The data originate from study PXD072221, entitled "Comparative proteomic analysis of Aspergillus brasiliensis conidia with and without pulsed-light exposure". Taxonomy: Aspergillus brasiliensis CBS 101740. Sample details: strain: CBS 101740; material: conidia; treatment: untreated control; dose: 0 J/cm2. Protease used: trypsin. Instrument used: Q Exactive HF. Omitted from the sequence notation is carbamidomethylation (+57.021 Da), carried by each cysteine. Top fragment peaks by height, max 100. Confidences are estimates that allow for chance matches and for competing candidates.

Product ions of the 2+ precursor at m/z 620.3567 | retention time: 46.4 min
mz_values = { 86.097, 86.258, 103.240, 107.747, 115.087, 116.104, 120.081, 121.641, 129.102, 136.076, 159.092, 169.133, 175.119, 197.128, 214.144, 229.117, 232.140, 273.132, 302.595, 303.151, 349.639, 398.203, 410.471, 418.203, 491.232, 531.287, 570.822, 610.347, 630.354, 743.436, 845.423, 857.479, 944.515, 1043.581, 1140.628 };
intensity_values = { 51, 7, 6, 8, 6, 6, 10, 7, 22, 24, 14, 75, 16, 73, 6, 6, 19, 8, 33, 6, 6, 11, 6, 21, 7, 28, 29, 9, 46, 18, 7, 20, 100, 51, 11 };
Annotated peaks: {"y1 +R": 175.119, "y2 +G": 232.140, "y4 +GE": 418.203, "y5 +L": 531.287, "y6 +V": 630.354, "y7 +I": 743.436, "y8 +N": 857.479, "y9 +S": 944.515, "y10 +V": 1043.581, "y11 +P": 1140.628, "y11^2": 570.822, "b2 +VP": 197.128, "b6": 610.347, "a2": 169.133, "PVSN internal": 398.203, "imm(L/I)": 86.097}
Match: VPVSNIVLGEGR
Conf.: 99%
PTMs: none | Calculated mass: 1238.6983 Da | Mass error: +0.5 ppm | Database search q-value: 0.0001 | Source protein: SUN domain-containing protein (ASPBRDRAFT_58030, A0A1L9UAH4) | Species: Aspergillus brasiliensis | Observed mass: 1238.699 Da